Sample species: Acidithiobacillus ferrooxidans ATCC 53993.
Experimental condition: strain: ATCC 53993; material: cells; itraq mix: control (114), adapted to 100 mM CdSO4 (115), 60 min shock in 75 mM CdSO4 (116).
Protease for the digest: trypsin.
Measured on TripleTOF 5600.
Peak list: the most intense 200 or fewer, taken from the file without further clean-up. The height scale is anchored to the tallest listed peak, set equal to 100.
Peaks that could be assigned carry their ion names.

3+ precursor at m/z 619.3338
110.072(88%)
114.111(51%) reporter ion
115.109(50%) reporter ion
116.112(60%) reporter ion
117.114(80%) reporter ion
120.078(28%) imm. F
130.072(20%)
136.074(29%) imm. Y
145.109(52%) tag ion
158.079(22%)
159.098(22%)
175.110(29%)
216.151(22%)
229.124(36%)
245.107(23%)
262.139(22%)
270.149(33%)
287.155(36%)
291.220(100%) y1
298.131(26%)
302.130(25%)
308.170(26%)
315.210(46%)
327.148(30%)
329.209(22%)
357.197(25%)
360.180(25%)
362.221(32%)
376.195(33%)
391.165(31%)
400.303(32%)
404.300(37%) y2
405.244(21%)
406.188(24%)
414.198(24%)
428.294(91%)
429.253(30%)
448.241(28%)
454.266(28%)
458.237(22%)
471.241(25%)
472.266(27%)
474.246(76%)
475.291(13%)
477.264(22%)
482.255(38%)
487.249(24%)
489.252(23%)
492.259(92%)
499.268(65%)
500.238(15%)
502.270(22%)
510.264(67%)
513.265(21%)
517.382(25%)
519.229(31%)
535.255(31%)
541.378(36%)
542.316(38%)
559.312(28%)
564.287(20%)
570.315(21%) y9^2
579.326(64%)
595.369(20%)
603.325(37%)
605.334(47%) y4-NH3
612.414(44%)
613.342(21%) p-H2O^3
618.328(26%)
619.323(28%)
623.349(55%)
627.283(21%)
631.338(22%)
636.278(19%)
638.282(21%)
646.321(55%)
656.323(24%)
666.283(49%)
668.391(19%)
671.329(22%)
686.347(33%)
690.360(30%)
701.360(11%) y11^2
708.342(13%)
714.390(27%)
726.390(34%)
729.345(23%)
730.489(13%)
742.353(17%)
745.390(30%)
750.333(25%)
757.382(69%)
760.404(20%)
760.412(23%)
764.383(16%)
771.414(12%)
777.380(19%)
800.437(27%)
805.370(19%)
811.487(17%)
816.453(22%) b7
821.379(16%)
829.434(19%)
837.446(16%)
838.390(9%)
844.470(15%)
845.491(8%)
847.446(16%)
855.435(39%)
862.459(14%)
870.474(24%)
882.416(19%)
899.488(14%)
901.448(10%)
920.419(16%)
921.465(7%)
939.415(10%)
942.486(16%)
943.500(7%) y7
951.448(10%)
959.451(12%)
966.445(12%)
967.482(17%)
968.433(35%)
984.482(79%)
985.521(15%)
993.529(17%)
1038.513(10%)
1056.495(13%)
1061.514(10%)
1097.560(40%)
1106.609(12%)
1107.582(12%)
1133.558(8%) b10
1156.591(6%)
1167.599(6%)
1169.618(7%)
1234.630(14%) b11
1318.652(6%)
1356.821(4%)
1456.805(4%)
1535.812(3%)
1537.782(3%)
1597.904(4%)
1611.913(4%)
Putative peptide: (itraq4)-AAPADFVPGYTAM(ox)LK(itraq4) 90%
Calculated monoisotopic mass: 1854.9793 Da; Error: +0.1 ppm; Share of listed intensity explained: 16%; Backbone bonds with an ion: 8 of 14; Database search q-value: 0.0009